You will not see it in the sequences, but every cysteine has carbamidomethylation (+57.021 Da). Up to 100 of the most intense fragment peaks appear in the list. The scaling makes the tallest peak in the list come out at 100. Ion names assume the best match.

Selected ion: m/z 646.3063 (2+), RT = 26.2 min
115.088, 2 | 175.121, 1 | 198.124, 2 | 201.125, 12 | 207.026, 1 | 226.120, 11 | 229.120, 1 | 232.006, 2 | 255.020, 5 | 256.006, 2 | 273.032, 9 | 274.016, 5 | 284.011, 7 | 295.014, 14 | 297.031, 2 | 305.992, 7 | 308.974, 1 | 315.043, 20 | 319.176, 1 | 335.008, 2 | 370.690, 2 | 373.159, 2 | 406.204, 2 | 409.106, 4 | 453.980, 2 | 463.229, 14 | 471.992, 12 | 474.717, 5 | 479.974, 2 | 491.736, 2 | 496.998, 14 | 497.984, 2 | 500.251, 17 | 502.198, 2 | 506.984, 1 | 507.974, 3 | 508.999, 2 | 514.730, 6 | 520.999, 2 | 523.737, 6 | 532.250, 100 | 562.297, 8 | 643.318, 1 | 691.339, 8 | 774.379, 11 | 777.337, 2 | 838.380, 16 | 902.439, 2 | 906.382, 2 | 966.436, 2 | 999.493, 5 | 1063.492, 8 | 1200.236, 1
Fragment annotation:
y1	175.121
int. PQ-CO	198.124
a2	201.125
int. PQ	226.120
b2	229.120
y3	319.176
int. PQM[Oxidation]	373.159
y4	406.204
y5	463.229
y9-H2O^2+	474.717
y10-CH4SO^2+	500.251
int. PQM[Oxidation]E	502.198
y10-NH3^2+	523.737
y10^2+	532.250
y6	562.297
y7	691.339
y8-CH4SO	774.379
y8	838.380
y9-CH4SO	902.439
y9	966.436
y10-CH4SO	999.493
y10	1063.492
Match: DLPQM[Oxidation]EVGSGSR - 0.99
Calculated monoisotopic mass: 1290.5874 Da | Backbone bonds with an ion: 9 of 11 | Organism: Homo sapiens

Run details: The sample was prepared from Homo sapiens. The data were collected using HCD fragmentation.